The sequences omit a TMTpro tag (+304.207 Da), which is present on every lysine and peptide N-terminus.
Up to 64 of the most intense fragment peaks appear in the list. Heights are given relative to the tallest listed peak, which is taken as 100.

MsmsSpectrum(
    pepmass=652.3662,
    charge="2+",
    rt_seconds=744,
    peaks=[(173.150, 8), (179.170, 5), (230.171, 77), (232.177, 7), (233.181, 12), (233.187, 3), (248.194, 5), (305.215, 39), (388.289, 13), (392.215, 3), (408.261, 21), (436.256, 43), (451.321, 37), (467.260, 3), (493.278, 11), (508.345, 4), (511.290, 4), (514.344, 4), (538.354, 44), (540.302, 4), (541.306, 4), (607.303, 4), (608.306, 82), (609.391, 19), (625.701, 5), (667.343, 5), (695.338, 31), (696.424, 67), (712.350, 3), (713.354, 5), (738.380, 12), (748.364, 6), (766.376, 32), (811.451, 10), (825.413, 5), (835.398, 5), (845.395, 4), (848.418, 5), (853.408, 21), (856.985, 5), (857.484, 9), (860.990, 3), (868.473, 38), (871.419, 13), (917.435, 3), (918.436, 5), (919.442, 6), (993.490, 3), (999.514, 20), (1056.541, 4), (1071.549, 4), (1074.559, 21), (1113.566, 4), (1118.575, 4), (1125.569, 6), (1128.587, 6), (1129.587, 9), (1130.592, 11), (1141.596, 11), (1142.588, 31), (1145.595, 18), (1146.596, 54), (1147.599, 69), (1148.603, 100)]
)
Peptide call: MGDSASK, confident, 99%
Mods: only the fixed ones
Elemental formula: C42[13C]14H96N10[15N]4O18S
Backbone bonds with an ion: 6 of 6
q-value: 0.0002
Protein: Mitochondrial peptide methionine sulfoxide reductase (Msra, Q9D6Y7)
Protein positions: 21-27
Neutral mass: 1302.718 Da
Residues the ladder does not order: none
Matched peaks: 451.321 [y1+] | 538.354 [y2+] | 609.391 [y3+] | 696.424 [y4+] | 811.451 [y5+] | 868.473 [y6+] | 436.256 [b1+] | 493.278 [b2+] | 608.306 [b3+] | 695.338 [b4+] | 766.376 [b5+] | 853.408 [b6+] | 748.364 [b5-H2O+] | 835.398 [b6-H2O+] | 408.261 [a1+] | 667.343 [a4+] | 738.380 [a5+] | 825.413 [a6+] | 305.215 [tag ion]

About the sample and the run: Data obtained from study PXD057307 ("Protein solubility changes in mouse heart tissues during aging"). The material is from Mus musculus. Protease: trypsin. Acquired on Q Exactive HF with HCD.